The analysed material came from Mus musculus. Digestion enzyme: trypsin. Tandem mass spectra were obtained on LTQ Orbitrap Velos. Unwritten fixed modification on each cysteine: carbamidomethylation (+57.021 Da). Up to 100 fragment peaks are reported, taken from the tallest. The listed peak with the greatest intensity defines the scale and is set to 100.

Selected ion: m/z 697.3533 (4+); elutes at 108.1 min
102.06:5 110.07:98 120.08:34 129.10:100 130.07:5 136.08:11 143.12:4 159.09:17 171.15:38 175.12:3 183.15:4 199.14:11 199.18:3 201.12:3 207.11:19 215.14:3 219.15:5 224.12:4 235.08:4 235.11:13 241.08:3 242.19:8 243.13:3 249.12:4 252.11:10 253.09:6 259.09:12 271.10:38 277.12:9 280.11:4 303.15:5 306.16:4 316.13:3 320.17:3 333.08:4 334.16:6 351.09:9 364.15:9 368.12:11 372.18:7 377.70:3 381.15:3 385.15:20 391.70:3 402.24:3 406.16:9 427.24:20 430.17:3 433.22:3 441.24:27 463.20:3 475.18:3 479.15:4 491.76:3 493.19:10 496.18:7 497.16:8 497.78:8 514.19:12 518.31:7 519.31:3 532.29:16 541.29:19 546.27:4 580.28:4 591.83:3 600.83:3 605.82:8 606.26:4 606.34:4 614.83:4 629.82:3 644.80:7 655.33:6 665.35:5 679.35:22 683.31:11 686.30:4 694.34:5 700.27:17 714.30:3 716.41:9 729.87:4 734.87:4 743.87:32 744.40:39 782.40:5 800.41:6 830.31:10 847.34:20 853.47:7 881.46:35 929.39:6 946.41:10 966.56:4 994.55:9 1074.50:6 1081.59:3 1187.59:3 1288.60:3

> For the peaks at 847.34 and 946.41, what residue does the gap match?
Between the peaks lies a gap of 99.07, matching valine (V), for which the residue mass is 99.07.

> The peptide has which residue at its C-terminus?
Residue: aspartate (D).

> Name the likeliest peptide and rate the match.
VVYRPEHISFEELLKVFWENHD
Assignment confidence: secure
Not ruled out: -

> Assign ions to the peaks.
102.06 = immonium E; 110.07 = immonium H; 120.08 = immonium F; 136.08 = immonium Y; 159.09 = immonium W; 171.15 = a2; 199.14 = b2; 201.12 = int(IS); 207.11 = int(SF-CO); 215.14 = int(EL-CO); 224.12 = int(NH-CO); 235.11 = int(SF); 241.08 = int(EE-H2O); 242.19 = int(LK); 243.13 = int(EL); 249.12 = int(FE-CO); 252.11 = int(NH); 253.09 = y2-H2O; 259.09 = int(EE); 271.10 = y2; 277.12 = int(FE); 306.16 = int(FW-CO); 316.13 = int(WE); 320.17 = int(YR); 334.16 = int(FW); 364.15 = int(SFE); 368.12 = y3-NH3; 372.18 = int(EEL); 381.15 = int(ENH); 385.15 = y3; 406.16 = int(FEE); 430.17 = int(WEN); 433.22 = int(VFW); 441.24 = b7++; 463.20 = int(FWE); 493.19 = int(SFEE); 496.18 = y4-H2O; 497.16 = y4-NH3; 497.78 = b8++; 514.19 = y4; 518.31 = b4; 532.29 = b9-H2O++; 541.29 = b9++; 546.27 = int(YRPE); 605.82 = b10-H2O++; 614.83 = b10++; 679.35 = b11++; 700.27 = y5; 716.41 = a6; 734.87 = b12-H2O++; 743.87 = b12++; 744.40 = b6; 800.41 = b13++; 830.31 = y6-NH3; 847.34 = y6; 853.47 = a7; 881.46 = b7; 929.39 = y7-NH3; 946.41 = y7; 966.56 = a8; 994.55 = b8; 1074.50 = y8; 1081.59 = b9; 1187.59 = y9